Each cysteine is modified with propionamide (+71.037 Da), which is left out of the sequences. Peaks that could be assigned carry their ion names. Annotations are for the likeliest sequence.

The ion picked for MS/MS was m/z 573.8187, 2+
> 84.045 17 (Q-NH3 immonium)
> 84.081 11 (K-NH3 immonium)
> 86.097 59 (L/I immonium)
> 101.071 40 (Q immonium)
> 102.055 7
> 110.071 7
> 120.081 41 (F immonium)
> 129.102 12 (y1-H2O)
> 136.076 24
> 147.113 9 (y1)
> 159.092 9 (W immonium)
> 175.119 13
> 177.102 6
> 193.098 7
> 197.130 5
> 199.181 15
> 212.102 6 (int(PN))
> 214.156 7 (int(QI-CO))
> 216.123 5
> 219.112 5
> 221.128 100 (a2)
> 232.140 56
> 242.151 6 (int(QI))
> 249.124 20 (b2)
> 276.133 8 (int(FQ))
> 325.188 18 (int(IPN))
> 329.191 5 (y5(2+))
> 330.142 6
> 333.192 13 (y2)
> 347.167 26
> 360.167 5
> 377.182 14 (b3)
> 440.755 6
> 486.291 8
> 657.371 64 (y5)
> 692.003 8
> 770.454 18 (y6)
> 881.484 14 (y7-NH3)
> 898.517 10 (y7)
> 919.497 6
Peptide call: TFQIPNLWK (almost certain, 99%)
Calculated mass: 1145.6233 Da | Intensity explained: 70% | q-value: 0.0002 | Neutral mass: 1145.623 Da | Order not fixed by the main ion series: T1-F2, P5-L7

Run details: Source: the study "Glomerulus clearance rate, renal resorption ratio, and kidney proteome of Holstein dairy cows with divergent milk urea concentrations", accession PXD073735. Sample from Bos taurus. Sample conditions: strain: German Holstein; material: kidney cortex and medulla; medium: total mixed ration, 15% crude protein. The protease here was trypsin. Instrument | Q Exactive HF.